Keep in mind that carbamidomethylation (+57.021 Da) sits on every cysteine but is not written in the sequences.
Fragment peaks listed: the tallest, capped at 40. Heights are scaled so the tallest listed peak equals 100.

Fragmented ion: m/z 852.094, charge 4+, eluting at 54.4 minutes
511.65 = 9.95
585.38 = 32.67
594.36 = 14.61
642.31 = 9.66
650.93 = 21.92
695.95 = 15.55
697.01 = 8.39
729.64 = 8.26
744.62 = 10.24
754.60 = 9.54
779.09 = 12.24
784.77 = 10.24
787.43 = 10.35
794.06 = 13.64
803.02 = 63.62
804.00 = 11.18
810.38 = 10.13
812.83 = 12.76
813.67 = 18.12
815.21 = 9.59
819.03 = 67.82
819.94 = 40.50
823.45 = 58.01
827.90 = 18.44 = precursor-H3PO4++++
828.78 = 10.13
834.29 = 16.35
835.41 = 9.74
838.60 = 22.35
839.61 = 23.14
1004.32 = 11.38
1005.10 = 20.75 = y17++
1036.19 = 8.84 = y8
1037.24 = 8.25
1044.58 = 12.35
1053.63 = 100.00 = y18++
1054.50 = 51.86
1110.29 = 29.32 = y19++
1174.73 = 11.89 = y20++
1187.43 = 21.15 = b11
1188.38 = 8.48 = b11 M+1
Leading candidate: QADVADQQTTELPAENGETENQS(ph)PAS(ph)EEEK (confidence 50%); alternatively QADVADQQTTELPAENGET(ph)ENQS(ph)PASEEEK (confidence 5%)
The peaks do not settle the modification site.
Neutral mass: 3404.347 Da

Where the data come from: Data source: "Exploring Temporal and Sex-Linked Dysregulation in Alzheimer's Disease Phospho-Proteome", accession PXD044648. The analysed material came from Mus musculus. Recorded for this sample: material: hippocampus; time: 9 months of age; extract: TiO2-enriched phosphopeptides. Digestion of the proteins employed trypsin. Instrument: LTQ Orbitrap Elite, CID. The fragment scans are low resolution (about ±0.5 m/z).